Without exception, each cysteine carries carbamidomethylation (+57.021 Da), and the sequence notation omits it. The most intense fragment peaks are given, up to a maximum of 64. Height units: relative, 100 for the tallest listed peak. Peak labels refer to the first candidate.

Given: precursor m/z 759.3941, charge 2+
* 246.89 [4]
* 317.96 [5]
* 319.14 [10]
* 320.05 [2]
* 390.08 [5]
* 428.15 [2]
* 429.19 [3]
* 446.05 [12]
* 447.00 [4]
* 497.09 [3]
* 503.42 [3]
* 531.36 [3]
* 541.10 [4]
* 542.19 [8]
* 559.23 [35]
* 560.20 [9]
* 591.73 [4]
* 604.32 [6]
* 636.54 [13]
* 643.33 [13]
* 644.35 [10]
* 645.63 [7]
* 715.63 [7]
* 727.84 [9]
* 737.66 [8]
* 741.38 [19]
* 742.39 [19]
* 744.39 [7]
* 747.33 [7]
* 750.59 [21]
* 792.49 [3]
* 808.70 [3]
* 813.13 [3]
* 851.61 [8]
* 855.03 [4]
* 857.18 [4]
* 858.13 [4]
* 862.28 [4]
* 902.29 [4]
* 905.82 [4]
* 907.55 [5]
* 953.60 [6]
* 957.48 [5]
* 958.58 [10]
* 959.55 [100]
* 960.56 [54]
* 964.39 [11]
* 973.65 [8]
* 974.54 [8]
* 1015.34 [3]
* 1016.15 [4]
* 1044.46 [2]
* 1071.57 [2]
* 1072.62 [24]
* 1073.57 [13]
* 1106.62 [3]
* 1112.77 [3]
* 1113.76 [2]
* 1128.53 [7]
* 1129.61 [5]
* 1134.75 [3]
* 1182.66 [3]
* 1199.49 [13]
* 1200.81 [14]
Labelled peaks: 317.96 b3, 319.14 y3, 390.08 y4, 428.15 b4-18, 429.19 b4-17, 446.05 b4, 447.00 b4 iso1, 503.42 y5, 531.36 a5, 541.10 b5-18, 542.19 b5-17, 559.23 b5, 560.20 b5 iso1, 636.54 y12^2, 750.59 precursor-18^2, 959.55 y9, 960.56 y9 iso1, 1015.34 b9, 1072.62 y10, 1073.57 y10 iso1, 1128.53 b10, 1129.61 b10 iso1, 1199.49 b11, 1200.81 y11
Rank 1: DMAQLPETEIAPAK[Label:2H(4)], almost certain
PTMs: a SILAC label on K14; Monoisotopic mass: 1516.7745 Da; Precursor mass error: -0.6 ppm; Intensity explained: 60%; Bond coverage: 7 of 13; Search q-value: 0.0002; Species: Homo sapiens; Neutral mass: 1516.774 Da; Order not fixed by the main ion series: D1-M2, P6-E9, P12-K14

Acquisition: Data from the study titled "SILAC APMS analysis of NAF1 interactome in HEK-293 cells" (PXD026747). Sampled organism(s): Homo sapiens. Recorded for this sample: strain: Flp-In T-REx 293; material: cells; time: 3 h induction. Protein cleavage by trypsin. MS/MS acquired on LTQ Orbitrap Elite. Fragments were measured at unit resolution, so match them within 0.5 m/z.